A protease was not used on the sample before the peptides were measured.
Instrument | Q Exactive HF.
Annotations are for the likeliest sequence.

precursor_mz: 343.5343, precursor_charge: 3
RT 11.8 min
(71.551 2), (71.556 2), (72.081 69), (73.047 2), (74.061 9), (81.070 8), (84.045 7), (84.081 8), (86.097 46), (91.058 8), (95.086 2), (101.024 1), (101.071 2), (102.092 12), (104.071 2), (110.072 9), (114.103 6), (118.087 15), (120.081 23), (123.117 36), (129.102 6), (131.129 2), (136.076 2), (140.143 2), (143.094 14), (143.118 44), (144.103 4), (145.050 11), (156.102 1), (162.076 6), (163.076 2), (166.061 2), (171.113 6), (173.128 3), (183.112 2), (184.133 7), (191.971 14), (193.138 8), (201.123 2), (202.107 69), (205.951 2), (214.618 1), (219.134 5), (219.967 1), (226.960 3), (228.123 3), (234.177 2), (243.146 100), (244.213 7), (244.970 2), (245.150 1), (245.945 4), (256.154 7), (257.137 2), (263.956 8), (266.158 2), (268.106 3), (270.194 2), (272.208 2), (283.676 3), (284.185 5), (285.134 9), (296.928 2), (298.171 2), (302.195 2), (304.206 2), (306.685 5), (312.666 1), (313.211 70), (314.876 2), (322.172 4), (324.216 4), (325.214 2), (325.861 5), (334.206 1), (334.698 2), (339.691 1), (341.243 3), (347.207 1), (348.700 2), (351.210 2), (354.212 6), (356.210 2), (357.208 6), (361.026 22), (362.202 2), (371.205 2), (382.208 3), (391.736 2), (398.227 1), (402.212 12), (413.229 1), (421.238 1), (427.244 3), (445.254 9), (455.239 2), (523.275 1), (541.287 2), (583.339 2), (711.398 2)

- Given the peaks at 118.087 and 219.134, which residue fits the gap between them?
  The difference is 101.047, which corresponds to threonine (T), residue mass 101.048.

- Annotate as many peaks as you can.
  * 72.08 = immonium V
* 74.06 = immonium T
* 84.05 = immonium Q-NH3
* 84.08 = immonium K-NH3
* 86.10 = immonium L/I
* 101.07 = immonium Q
* 110.07 = immonium H
* 118.09 = y1
* 120.08 = immonium F
* 143.12 = a2
* 171.11 = b2
* 201.12 = y2-H2O
* 219.13 = y2
* 228.12 = b4 2+
* 347.21 = y6-H2O 2+
* 356.21 = y6 2+
* 413.23 = int FHK
* 421.24 = y7-NH3 2+
* 427.24 = a4
* 455.24 = b4
* 541.29 = int FHKQ
* 583.34 = b5
* 711.40 = b6

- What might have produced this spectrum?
  1) GLFHKQVTV 99%

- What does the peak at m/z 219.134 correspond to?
  For m/z 219.134, the assignment is y2: the last 2 residues (TV), charge 1+.